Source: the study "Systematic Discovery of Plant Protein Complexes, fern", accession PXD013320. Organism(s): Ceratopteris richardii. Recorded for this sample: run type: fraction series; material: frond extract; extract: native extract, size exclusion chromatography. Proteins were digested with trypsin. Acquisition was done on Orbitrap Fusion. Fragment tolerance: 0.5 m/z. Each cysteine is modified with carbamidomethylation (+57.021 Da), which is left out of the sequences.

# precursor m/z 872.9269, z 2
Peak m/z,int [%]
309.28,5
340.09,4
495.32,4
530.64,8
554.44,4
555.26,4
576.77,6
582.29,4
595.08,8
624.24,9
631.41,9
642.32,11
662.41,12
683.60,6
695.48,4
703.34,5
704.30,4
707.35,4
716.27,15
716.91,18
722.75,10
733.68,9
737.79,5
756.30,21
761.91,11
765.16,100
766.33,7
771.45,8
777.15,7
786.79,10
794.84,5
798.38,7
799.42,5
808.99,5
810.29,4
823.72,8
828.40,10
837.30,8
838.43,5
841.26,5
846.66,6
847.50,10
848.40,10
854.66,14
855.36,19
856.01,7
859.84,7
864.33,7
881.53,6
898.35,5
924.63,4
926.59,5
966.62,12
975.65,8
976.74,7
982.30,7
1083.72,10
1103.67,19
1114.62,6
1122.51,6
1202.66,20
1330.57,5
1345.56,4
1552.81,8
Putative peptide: SEPTQVQQGQGTSELR (prob. 99%)
Calculated mass: 1743.8388 Da
Error: +0.3 ppm
Cleavages seen: 6 of 15
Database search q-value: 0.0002
Source protein: starch synthase (KP509_29G059400, A0A8T2R915)
Species: Ceratopteris richardii
Measured neutral mass: 1743.839 Da
Order taken from the database: S1-E2, P3-Q5, G9-Q10, G11-R16
Identified fragments:
624.24,b6-18
642.32,b6
662.41,y6
765.16,y14^2
847.50,y8
881.53,b8-17
898.35,b8
975.65,y9
1083.72,b10
1103.67,y10
1122.51,b11-18
1202.66,y11
1552.81,b15-18